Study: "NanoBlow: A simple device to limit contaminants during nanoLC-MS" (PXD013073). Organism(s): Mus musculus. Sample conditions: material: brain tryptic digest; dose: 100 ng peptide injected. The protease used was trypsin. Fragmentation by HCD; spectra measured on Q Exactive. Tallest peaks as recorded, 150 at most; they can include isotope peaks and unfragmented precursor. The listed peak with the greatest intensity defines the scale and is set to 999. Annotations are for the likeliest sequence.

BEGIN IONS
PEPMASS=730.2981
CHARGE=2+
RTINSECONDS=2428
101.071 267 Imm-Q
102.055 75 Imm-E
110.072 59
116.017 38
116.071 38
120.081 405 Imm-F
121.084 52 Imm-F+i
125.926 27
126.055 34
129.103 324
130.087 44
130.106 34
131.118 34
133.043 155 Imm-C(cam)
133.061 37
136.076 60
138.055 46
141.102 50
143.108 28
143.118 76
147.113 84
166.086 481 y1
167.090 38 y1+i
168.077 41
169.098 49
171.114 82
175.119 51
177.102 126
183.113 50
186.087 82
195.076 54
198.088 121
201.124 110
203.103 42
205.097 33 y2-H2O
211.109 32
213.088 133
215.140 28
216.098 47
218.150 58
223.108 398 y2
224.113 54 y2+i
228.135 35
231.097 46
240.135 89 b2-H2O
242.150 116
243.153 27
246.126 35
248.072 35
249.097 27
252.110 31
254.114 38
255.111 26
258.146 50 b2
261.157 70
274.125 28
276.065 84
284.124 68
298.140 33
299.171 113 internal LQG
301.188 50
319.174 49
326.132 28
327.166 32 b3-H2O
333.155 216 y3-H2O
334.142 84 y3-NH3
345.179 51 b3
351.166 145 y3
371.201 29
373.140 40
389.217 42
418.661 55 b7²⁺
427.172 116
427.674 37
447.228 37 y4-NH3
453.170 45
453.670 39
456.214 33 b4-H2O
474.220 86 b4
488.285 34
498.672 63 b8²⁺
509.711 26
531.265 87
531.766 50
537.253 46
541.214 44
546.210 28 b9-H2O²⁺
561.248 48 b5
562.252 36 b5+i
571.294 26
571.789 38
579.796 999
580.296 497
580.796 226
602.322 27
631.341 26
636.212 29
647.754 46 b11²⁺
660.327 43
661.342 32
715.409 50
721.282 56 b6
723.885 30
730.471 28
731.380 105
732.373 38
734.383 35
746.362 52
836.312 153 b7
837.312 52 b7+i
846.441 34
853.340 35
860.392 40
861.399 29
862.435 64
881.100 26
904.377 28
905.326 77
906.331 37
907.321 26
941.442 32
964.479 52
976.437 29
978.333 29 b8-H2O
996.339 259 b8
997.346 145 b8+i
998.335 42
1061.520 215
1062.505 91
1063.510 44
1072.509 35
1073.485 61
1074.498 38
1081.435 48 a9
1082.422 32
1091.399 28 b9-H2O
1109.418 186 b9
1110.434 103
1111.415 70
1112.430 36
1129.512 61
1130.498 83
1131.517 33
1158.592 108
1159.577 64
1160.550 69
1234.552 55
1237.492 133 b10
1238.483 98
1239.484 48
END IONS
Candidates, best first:
1) KESESC[+57.0215]DC[+57.0215]LQGF | 0.99
Mods: carbamidomethylation on C6 and carbamidomethylation on C8; Intensity explained: 35%; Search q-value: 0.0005; Termini: one end was not made by the enzyme